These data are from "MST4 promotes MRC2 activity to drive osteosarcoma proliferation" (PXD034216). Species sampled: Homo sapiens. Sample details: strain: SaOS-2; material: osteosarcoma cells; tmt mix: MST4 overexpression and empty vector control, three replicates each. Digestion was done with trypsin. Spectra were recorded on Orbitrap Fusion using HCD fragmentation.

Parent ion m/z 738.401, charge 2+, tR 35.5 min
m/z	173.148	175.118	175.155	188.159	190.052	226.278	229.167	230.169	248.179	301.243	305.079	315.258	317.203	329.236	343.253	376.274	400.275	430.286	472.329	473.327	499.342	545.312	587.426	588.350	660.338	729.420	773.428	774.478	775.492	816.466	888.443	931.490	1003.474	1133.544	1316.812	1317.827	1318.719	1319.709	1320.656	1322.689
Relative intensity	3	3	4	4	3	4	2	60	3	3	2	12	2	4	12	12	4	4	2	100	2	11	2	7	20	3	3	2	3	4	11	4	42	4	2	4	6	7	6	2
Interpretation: (+229.16)-ISDDIDDPK(+229.16)
Estimated confidence: 99%
Modifications: a TMT 6/10/11-plex tag on the N-terminus and a TMT 6/10/11-plex tag on K9; Theoretical neutral mass: 1474.7921 Da; Precursor neutral mass: 1474.787 Da; Order not fixed by the main ion series: none
Assigned peaks: whole tag (230.169) | a1 (315.258) | b1 (343.253) | y1 (376.274) | b2 (430.286) | y2 (473.327) | b3 (545.312) | y3 (588.350) | b4 (660.338) | b5 (773.428) | y5 (816.466) | b6 (888.443) | y6 (931.490) | b7 (1003.474) | y8 (1133.544)